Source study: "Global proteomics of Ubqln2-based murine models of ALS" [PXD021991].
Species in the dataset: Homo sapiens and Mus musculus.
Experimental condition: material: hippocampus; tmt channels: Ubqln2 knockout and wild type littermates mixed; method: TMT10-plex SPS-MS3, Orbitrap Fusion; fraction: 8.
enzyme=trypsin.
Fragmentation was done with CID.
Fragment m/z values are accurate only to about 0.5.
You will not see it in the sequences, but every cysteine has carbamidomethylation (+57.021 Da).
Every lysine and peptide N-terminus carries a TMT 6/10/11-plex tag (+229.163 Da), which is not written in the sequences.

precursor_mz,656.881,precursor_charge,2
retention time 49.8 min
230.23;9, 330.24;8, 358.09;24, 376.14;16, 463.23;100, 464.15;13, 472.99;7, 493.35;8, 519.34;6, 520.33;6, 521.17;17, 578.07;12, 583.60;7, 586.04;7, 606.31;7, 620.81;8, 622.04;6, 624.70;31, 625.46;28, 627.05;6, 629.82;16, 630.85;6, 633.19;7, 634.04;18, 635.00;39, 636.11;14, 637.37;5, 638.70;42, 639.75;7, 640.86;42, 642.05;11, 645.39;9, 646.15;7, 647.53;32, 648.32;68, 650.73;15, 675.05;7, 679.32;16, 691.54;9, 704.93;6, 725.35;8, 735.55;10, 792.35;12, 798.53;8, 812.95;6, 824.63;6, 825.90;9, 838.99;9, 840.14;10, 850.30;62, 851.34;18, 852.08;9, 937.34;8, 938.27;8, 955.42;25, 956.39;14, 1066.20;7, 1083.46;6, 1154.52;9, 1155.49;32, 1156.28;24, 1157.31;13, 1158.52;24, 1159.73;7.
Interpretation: QYLTDSK
Confidence: very high, 99%
Modifications: only the fixed ones
Matched intensity: 37%
Bond coverage: 6 of 6
Protein: Ubiquitin-like modifier-activating enzyme 1 (Uba1, Q02053)
Position in protein: 665-671
Precursor neutral mass: 1311.747 Da
Specificity: one end was not made by the enzyme
Fragment matches:
* 463.23 = y_2
* 850.30 = b_5
* 647.53 = prec-H2O++
* 955.42 = y_6
* 358.09 = b_1
* 851.34 = b_5 isotope
* 521.17 = b_2
* 679.32 = y_4
* 376.14 = y_1
* 956.39 = y_6 isotope
* 464.15 = y_2 isotope
* 792.35 = y_5
* 578.07 = y_3
* 937.34 = b_6
* 330.24 = a_1
* 606.31 = a_3